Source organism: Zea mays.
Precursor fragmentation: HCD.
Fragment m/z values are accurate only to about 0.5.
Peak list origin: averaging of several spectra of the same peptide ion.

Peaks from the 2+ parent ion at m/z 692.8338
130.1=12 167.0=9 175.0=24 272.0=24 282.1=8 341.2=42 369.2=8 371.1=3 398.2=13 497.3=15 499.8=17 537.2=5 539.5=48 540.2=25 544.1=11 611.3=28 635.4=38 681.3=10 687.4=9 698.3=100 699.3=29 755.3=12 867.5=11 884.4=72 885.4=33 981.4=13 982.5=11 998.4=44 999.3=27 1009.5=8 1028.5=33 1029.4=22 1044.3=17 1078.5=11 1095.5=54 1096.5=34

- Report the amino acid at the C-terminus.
  Lysine (K)

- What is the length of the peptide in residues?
  Length: 12 residues.

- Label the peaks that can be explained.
  - 341.2: y3
- 497.3: y4
- 611.3: y5
- 698.3: y6
- 884.4: y7
- 998.4: y8
- 499.8: y8^2
- 1095.5: y9
- 635.4: y11^2
- 687.4: b6
- 1044.3: b9
- 130.1: y1-NH3
- 681.3: y6-NH3
- 867.5: y7-NH3
- 981.4: y8-NH3
- 1078.5: y9-NH3
- 272.0: b3-H2O
- 369.2: b4-H2O
- 175.0: a2
- 699.3: y6 M+1
- 885.4: y7 M+1
- 999.3: y8 M+1
- 1096.5: y9 M+1

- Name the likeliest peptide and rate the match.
  1. DSSPNWSNRPPK - confident